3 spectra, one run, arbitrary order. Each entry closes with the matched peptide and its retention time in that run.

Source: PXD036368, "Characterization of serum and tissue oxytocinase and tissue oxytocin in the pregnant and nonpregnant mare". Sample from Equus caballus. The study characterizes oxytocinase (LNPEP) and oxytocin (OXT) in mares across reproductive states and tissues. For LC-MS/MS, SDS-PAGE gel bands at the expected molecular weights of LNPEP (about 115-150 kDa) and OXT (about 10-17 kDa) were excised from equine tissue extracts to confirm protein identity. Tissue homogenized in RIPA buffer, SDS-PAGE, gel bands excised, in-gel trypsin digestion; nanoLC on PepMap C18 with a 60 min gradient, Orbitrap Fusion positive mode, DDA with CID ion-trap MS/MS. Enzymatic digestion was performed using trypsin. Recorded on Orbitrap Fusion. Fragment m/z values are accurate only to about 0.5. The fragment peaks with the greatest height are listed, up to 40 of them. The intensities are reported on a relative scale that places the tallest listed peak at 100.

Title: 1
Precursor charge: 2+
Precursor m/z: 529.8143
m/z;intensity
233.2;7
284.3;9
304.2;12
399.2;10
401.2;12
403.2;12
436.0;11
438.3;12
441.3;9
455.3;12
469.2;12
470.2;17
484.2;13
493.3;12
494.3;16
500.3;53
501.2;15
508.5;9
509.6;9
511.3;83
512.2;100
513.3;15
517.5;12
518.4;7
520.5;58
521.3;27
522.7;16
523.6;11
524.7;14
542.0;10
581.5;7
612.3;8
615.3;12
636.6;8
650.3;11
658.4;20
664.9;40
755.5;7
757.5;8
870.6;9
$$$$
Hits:
* STLVQLLER - 98%
Marked peaks: b3-H2O 284.3, y2 304.2, y3-H2O 399.2, b4 401.2, y7²⁺ 436.0, b5-H2O 511.3, p-H2O²⁺ 520.5, y5 658.4, b7 755.5, y6 757.5, y7 870.6
Retention time: 34.7 min

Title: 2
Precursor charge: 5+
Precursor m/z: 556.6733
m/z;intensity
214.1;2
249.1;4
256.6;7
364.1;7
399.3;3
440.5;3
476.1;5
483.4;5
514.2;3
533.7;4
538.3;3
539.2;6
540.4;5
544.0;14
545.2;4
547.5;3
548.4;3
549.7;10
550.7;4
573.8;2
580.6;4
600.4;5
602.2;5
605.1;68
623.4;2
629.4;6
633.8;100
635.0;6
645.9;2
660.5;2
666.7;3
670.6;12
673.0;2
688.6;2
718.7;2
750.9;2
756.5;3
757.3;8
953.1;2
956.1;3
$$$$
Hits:
* TM[+15.9949]DPVRYPGLADKYESALEDLHSR - 99%
Marked peaks: b2 249.1, b3 364.1, y3 399.3, y6 756.5, b17²⁺ 956.1
Retention time: 31.5 min

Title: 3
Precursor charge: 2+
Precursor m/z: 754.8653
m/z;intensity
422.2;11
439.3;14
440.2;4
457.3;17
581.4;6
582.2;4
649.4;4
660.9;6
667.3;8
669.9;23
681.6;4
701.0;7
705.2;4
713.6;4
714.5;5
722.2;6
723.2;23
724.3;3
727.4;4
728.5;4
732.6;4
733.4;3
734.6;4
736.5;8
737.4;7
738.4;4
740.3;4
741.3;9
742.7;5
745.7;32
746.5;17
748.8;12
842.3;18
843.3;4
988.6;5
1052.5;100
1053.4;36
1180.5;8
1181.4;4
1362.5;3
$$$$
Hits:
* VAGTQPITC[+57.0215]TWM[+15.9949]K - 99%
Marked peaks: b5-H2O 439.3, b5 457.3, y4 581.4, b7-H2O 649.4, y11-H2O²⁺ 660.9, b7 667.3, y11²⁺ 669.9, y5-H2O 723.2, y5 741.3, p-H2O²⁺ 745.7, y6 842.3, y6 isotope 843.3, y8 1052.5, y8 isotope 1053.4, y9 1180.5, y9 isotope 1181.4, b12 1362.5
Retention time: 21.4 min